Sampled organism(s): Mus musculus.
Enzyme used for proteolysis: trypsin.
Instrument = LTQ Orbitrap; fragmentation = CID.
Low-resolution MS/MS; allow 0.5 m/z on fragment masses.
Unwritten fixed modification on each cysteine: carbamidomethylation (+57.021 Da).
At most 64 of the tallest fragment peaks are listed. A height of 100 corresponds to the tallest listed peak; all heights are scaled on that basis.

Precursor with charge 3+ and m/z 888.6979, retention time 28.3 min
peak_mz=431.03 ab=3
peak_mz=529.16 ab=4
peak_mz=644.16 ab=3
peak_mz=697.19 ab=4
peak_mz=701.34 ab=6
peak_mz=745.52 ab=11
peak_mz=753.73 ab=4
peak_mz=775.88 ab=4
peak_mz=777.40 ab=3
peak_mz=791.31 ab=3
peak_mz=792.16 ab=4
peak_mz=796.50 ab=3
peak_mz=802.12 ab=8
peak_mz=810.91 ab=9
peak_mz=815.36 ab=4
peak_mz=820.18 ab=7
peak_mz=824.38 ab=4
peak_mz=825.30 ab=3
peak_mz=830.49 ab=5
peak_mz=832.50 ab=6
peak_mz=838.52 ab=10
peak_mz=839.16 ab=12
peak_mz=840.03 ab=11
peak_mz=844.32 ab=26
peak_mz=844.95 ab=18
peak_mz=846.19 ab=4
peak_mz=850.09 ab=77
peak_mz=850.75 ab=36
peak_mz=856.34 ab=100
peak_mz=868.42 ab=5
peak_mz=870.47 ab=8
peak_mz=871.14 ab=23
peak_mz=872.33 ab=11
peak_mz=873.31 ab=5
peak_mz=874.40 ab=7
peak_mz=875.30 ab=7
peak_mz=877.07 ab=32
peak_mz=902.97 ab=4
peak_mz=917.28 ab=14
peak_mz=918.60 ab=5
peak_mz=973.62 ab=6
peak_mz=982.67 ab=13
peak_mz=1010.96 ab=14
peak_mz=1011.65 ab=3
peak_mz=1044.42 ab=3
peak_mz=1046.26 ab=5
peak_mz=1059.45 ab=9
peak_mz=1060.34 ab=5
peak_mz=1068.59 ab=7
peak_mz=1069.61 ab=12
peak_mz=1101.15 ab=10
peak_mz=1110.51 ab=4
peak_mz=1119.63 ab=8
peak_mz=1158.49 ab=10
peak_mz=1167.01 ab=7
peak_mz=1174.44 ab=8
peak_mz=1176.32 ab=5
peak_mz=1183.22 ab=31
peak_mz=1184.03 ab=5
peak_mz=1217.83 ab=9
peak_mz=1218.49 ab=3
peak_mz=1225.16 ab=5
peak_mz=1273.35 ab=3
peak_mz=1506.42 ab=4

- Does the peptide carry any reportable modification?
  Yes, this peptide has phosphorylation on S23.

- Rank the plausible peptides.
  #1 ESDTKNEVNGTSEDIKSEGDTQS[+79.9663]N (prob. 90%)
#2 ESDTKNEVNGTSEDIKSEGDT[+79.9663]QSN (prob. 10%)
These differ only in where the modification sits.

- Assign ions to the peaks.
  * 529.16 = y4
* 644.16 = y5
* 701.34 = y6
* 745.52 = y13^2
* 753.73 = b14^2
* 824.38 = y15^2
* 832.50 = y16-98^2
* 844.95 = b23^3
* 856.34 = p-98^3
* 874.40 = b16^2
* 917.28 = y8
* 982.67 = b18^2
* 1010.96 = b19^2
* 1059.45 = b20-18^2
* 1068.59 = b20^2
* 1158.49 = y10
* 1167.01 = y21^2
* 1174.44 = b22-18^2 or b22-17^2
* 1183.22 = b22^2
* 1217.83 = b23-98^2
* 1273.35 = y11
* 1506.42 = b14